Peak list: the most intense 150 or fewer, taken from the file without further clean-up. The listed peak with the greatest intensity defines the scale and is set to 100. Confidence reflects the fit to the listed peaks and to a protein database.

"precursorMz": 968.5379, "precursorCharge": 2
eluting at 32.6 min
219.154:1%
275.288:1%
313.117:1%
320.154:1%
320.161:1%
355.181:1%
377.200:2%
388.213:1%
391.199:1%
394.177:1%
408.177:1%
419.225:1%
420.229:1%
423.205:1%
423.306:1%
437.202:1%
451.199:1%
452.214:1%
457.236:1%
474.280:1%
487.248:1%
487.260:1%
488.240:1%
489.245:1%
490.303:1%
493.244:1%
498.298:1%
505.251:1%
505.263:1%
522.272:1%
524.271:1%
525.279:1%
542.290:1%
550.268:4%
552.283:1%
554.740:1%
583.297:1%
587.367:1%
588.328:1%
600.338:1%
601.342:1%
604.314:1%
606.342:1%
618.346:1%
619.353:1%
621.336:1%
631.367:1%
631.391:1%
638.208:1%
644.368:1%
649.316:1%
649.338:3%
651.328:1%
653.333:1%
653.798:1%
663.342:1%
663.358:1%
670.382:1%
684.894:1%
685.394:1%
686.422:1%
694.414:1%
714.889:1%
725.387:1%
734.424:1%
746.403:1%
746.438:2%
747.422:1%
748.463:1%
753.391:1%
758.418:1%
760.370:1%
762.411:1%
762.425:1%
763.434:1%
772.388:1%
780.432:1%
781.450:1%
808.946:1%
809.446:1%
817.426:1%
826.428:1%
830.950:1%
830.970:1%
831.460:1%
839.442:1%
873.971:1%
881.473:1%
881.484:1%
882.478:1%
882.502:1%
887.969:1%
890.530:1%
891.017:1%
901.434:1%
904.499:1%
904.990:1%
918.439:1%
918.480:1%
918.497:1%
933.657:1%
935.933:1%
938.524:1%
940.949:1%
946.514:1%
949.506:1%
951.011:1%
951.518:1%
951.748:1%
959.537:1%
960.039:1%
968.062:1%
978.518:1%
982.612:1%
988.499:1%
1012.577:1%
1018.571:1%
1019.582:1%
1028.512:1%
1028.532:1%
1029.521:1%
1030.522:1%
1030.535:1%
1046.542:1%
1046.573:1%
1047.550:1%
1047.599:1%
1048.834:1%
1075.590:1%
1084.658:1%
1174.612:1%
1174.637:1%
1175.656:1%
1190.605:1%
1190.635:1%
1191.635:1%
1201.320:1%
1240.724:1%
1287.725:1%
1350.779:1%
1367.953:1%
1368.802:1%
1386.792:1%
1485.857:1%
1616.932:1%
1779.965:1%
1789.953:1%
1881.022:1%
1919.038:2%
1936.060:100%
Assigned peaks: {"377.20": "y3 +TEK", "505.26": "y4 +Q", "618.35": "y5 +I", "746.44": "y6 +K", "918.48": "y8 +GD", "1046.54": "y9 +Q", "1174.64": "y10 +K", "1287.73": "y11 +I", "644.37": "y11^2", "1386.79": "y12 +V", "1485.86": "y13 +V", "808.95": "y14^2 +M", "1779.97": "y15 +Y", "320.16": "b3 +GVY", "451.20": "b4 +M", "550.27": "b5 +V", "649.34": "b6 +V", "762.43": "b7 +I", "1018.57": "b9 +KQ", "1075.59": "b10 +G", "1190.64": "b11 +D", "780.43": "b14^2 +KIQ", "830.95": "b15^2 +T", "1789.95": "b16 +E", "487.25": "y4-18", "488.24": "y4-17", "600.34": "y5-18", "1028.53": "y9-18", "1029.52": "y9-17", "684.89": "y12-18^2", "734.42": "y13-18^2", "881.48": "y15-18^2", "423.21": "a4", "522.27": "a5", "1047.60": "a10", "959.54": "parent-18^2", "1936.06": "parent", "489.25": "y4-17+i", "685.39": "y12-18^2+i", "763.43": "b7+i", "809.45": "y14^2+i", "960.04": "parent-18^2+i", "1030.52": "y9-17+i", "1047.55": "y9+i", "1191.64": "b11+i"}
Best hit: GVYMVVIKQGDKIQTEK
Probability: 0.99
Modified residues: none | Molecular formula: C86H146N22O26S | Theoretical neutral mass: 1935.0499 Da | Precursor error: +5.8 ppm | Intensity explained: 81% | Stretches of unproven order: G1-V2

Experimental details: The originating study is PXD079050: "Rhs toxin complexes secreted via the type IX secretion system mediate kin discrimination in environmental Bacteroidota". The sample material stems from Chryseobacterium nematophagum. Experimental condition: material: culture supernatant (secreted proteins); genotype: wild type; time: overnight culture; extract: TCA precipitation. Enzymatic digestion was performed using trypsin. Spectra from timsTOF HT.